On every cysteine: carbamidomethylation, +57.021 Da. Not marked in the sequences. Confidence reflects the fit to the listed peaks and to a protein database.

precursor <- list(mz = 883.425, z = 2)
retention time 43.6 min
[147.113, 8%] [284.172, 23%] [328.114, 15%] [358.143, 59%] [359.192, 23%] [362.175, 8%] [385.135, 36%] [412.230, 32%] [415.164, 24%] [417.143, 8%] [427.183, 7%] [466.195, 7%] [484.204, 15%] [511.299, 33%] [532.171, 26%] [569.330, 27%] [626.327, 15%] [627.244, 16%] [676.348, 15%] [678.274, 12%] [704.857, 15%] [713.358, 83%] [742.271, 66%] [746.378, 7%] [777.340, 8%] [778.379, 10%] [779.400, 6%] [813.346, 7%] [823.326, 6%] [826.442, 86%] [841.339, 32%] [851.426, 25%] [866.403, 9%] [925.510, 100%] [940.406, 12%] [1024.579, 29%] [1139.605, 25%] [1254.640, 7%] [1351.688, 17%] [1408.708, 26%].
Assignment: [Gln->pyro-Glu]-QVM[Oxidation]GPDDVVISDVGAHK (almost certain)
Modifications: cyclisation to pyroglutamate on the N-terminus and oxidation on M3
Chemical formula: C75H120N20O27S
Theoretical neutral mass: 1764.8353 Da
Order not shown by the fragments: Q1-V2, G14-A15
Marked peaks: 147.113 y1 +K | 284.172 y2 +H | 412.230 y4 +GA | 511.299 y5 +V | 626.327 y6 +D | 713.358 y7 +S | 826.442 y8 +I | 925.510 y9 +V | 1024.579 y10 +V | 1139.605 y11 +D | 1254.640 y12 +D | 1351.688 y13 +P | 676.348 y13^2 | 1408.708 y14 +G | 704.857 y14^2 | 778.379 y15^2 +M[Oxidation] | 358.143 b3 +[Gln->pyro-Glu]-QVM[Oxidation] | 415.164 b4 +G | 627.244 b6 +PD | 742.271 b7 +D | 841.339 b8 +V | 940.406 b9 +V | 746.378 y15-CH4SO^2 | 678.274 b7-CH4SO | 777.340 b8-CH4SO | 823.326 b8-H2O | 813.346 a8 | 851.426 p-CH4SO^2 | 328.114 internal PDD | 385.135 internal GPDD | 417.143 internal M[Oxidation]GPD | 427.183 internal PDDV

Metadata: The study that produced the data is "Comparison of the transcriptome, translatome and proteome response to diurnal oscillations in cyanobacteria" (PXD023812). The sample is from Synechocystis sp. PCC 6803 substr. GT-I. The sample: strain: PCC 6803 substrain GT-I; material: cells; medium: BG-11; setting: turbidostat photobioreactor, artificial day-night light regime, 7% CO2. Proteins were subjected to digestion with trypsin. The peptide ions were fragmented by HCD; the mass spectrometer was Q Exactive HF.